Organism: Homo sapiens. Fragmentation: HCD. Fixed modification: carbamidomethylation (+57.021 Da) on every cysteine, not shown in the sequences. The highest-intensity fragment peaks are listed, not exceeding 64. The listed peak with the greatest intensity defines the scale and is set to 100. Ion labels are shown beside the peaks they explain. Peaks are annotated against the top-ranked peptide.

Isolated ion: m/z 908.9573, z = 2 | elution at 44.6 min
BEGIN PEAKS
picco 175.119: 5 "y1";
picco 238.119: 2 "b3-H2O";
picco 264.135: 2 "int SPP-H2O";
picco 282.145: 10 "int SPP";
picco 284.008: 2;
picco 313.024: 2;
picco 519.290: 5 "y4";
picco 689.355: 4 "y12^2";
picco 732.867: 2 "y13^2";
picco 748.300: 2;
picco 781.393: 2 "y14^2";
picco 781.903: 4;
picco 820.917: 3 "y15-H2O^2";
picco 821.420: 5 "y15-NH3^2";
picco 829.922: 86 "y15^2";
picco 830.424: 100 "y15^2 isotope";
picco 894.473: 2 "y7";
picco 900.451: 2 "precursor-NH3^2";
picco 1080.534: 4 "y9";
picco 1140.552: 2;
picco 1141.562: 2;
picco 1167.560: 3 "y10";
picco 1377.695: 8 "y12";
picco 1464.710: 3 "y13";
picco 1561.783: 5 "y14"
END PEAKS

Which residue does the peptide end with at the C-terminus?
Arginine, symbol R.

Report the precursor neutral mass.
First m/z − 1.00728, then × 2: 1815.900 Da.

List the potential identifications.
ASPPSPLSGEFLDTKDR [confident]

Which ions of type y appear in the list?
y1, y4, y7, y9, y10, y12, y13, y14 and y15.